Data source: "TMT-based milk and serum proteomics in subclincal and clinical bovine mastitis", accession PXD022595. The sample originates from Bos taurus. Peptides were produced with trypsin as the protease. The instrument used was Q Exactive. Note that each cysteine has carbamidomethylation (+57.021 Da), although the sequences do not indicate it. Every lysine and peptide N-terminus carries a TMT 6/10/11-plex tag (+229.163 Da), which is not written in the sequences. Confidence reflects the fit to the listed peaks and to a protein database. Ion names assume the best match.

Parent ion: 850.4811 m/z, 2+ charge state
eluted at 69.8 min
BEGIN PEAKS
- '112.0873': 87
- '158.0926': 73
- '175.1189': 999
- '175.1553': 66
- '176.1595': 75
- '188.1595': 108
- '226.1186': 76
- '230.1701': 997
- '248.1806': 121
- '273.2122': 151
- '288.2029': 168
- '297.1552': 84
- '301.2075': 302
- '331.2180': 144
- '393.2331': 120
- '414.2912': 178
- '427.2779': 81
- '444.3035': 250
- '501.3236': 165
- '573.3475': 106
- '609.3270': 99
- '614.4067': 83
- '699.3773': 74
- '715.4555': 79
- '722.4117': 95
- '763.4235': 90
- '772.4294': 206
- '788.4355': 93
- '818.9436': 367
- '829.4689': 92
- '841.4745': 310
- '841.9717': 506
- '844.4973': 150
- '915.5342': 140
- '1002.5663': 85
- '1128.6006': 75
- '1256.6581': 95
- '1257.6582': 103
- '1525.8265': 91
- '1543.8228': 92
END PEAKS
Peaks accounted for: {"y1 +R": 175.1189, "y2 +R": 331.2180, "y3 +L": 444.3035, "b1 +A": 301.2075, "b2 +L": 414.2912, "b3 +S": 501.3236, "b4 +L": 614.4067, "b5 +T": 715.4555, "b6 +E": 844.4973, "b7 +A": 915.5342, "b10 +PED": 1256.6581, "b12^2 +LR": 763.4235, "y1-NH3": 158.0926, "y3-NH3": 427.2779, "a1": 273.2122, "parent-H2O^2": 841.4745, "parent-NH3^2": 841.9717, "R-NH3 immonium": 112.0873, "cleaved tag": 230.1701, "b10 isotope": 1257.6582}
Possible identities:
  ALSLTEAPEDLRR (0.99)
Mods: only the fixed ones
Precursor error: +0.5 ppm
Bond coverage: 10 of 12
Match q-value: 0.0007
Observed mass: 1698.948 Da
Peptide ends: one end was not made by the enzyme
Order taken from the database: P8-D10